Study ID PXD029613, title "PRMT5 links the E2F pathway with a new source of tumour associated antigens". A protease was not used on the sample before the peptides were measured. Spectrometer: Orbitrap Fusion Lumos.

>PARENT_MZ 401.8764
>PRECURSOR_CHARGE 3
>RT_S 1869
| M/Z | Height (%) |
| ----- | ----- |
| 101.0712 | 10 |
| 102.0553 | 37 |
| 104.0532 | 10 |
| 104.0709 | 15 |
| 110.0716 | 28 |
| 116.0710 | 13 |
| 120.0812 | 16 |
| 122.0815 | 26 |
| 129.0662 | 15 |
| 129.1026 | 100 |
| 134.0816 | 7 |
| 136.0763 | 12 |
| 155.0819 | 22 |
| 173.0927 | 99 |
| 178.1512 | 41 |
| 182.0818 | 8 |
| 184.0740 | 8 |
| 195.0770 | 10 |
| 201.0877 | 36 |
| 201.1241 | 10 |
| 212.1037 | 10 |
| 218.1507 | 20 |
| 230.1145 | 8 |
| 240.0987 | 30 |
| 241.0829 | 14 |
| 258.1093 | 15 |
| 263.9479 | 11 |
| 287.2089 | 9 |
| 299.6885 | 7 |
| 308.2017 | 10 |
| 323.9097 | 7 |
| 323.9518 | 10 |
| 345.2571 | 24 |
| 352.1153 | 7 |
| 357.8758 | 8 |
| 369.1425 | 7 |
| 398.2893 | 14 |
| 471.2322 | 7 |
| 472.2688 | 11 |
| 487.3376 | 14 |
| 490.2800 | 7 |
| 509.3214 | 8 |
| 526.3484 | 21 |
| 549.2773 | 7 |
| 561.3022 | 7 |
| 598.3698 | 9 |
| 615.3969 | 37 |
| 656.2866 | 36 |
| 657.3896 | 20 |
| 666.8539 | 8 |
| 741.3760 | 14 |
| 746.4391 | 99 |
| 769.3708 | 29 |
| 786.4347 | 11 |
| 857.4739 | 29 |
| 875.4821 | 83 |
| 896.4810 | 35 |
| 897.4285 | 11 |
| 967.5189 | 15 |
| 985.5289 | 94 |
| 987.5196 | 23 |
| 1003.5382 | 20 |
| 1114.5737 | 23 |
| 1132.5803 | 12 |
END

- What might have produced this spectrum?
  AEQEMQRIKA
Probability: 99%
Runners-up: none

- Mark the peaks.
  {"218.1507": "y2", "487.3376": "y4", "615.3969": "y5", "308.2017": "y5^2", "746.4391": "y6", "875.4821": "y7", "1003.5382": "y8", "1132.5803": "y9", "201.0877": "b2", "1114.5737": "b9", "201.1241": "y2-NH3", "598.3698": "y5-NH3", "299.6885": "y5-NH3^2", "857.4739": "y7-H2O", "985.5289": "y8-H2O", "549.2773": "b9-NH3^2", "173.0927": "a2", "230.1145": "internal EQ-CO", "240.0987": "internal EQ-H2O", "258.1093": "internal EQ", "398.2893": "internal RIK", "526.3484": "internal QRIK", "101.0712": "imm. Q", "102.0553": "imm. E", "104.0532": "imm. M"}

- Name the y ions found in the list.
  y2, y4, y5, y6, y7, y8 and y9.